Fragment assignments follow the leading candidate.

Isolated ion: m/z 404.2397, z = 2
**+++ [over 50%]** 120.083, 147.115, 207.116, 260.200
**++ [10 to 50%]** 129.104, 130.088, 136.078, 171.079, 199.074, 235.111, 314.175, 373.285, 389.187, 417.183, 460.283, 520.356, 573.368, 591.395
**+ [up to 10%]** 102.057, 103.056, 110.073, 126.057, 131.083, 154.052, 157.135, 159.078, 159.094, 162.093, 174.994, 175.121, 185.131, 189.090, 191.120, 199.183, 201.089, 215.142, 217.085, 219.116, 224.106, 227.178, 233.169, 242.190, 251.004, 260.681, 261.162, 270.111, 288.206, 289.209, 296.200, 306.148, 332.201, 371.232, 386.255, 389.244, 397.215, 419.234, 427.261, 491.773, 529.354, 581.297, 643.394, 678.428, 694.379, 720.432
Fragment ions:
- 147.115: y1
- 260.200: y2
- 389.244: y3
- 460.283: y4
- 573.368: y5
- 720.432: y6
- 235.111: b2
- 419.234: b4
- 129.104: y1-H2O
- 130.088: y1-NH3
- 242.190: y2-H2O
- 371.232: y3-H2O
- 207.116: a2
- 157.135: internal LA-CO
- 185.131: internal LA
- 201.089: internal AE
- 233.169: internal FL-CO
- 261.162: internal FL
- 314.175: internal LAE
- 332.201: internal FLA
- 427.261: internal LAEL
- 102.057: Imm-E
- 120.083: Imm-F
Likeliest peptide: SFLAELK
Certainty: more likely than not
Lower-ranked matches: SFIAEIK (less likely)
The sequence fits with Ile and with Leu.
Another precursor seems to contribute: ESAFLLK, charge 2, m/z 404.23; its peaks: b2 217.085, y3 373.285, y4 520.356, y5 591.395, y6 678.428

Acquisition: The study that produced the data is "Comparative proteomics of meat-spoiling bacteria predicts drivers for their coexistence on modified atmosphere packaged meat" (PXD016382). Recorded for this sample: material: bacterial cells; medium: meat simulation medium; time: exponential growth phase. The enzyme used for digestion was trypsin. Mass spectrometer Q Exactive HF-X, fragmentation HCD.